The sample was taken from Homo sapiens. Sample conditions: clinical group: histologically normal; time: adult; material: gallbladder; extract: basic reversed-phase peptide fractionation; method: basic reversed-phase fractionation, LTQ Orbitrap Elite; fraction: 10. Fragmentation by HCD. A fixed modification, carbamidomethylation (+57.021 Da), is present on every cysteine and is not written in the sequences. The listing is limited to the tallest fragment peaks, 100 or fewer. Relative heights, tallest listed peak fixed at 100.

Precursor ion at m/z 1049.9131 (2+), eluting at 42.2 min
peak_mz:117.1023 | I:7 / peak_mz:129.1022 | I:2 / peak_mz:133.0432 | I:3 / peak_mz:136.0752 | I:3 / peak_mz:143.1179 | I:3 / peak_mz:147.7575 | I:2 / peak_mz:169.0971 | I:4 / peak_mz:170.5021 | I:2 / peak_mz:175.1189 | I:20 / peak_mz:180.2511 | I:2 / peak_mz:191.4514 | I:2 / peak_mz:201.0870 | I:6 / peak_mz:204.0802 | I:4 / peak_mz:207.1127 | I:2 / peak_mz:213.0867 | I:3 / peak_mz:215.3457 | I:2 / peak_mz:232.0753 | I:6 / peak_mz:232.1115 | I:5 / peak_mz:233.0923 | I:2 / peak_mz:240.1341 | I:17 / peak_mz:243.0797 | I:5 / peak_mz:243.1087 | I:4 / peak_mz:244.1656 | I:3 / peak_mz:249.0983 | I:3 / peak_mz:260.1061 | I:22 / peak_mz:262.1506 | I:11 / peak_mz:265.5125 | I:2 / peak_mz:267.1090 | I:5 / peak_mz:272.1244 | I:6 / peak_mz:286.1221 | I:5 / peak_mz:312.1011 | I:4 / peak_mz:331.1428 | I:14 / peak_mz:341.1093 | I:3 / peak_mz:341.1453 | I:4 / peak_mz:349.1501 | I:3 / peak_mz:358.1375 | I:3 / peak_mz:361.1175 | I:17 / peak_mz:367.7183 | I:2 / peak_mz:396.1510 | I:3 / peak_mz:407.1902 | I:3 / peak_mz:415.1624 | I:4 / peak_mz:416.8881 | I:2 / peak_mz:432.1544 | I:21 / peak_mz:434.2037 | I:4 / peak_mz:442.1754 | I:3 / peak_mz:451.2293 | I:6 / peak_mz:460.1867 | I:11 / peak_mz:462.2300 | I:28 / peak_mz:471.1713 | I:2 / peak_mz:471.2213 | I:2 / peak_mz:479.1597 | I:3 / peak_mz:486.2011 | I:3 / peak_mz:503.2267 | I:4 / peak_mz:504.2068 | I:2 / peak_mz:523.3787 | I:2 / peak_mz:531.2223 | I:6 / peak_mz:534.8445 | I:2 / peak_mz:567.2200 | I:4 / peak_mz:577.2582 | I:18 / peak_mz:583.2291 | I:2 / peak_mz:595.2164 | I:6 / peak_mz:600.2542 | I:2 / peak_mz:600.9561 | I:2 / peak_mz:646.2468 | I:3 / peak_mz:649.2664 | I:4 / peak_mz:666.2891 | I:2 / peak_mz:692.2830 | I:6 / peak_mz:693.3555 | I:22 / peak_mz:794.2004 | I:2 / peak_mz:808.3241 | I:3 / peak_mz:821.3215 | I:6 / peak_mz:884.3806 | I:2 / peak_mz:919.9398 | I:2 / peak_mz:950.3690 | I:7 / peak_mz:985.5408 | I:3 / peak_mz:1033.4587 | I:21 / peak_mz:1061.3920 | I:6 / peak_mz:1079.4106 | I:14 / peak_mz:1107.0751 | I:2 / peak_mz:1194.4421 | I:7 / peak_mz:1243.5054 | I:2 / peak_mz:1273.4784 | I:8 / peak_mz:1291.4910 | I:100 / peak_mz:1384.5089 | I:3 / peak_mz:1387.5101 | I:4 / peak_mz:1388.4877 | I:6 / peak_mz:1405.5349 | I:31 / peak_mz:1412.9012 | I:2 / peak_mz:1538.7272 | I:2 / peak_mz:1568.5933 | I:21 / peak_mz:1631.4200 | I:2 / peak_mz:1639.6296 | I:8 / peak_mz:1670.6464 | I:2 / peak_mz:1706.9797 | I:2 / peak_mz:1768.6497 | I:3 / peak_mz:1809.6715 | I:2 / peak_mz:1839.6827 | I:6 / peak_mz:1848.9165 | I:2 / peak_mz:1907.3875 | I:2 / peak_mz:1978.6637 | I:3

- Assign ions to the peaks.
  175.1189 (y1), 262.1506 (y2), 462.2300 (y4), 577.2582 (y5), 692.2830 (y6), 821.3215 (y7), 950.3690 (y8), 1079.4106 (y9), 1194.4421 (y10), 1291.4910 (y11), 646.2468 (y11++), 1405.5349 (y12), 1568.5933 (y13), 1639.6296 (y14), 260.1061 (b2), 331.1428 (b3), 460.1867 (b4), 531.2223 (b5), 808.3241 (b7), 1061.3920 (y9-H2O), 1273.4784 (y11-H2O), 1387.5101 (y12-H2O), 442.1754 (b4-H2O), 232.1115 (a2), 503.2267 (a5), 201.0870 (internal-AE), 204.0802 (internal-CA-CO), 213.0867 (internal-PD), 232.0753 (internal-CA), 272.1244 (internal-AEA), 349.1501 (internal-AYN), 361.1175 (internal-CAE), 432.1544 (internal-CAEA), 471.1713 (internal-PDEE), 133.0432 (imm(C(cam))), 136.0752 (imm(Y))

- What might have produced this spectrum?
  1. VCAEAYNPDEEEDDAESR (99%)

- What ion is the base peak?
  The signal at m/z 1291.4910 corresponds to y11, namely the last 11 residues (PDEEEDDAESR), charge 1+.

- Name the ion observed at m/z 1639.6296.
  It is y14 at m/z 1639.6296: the last 14 residues (AYNPDEEEDDAESR), charge 1+.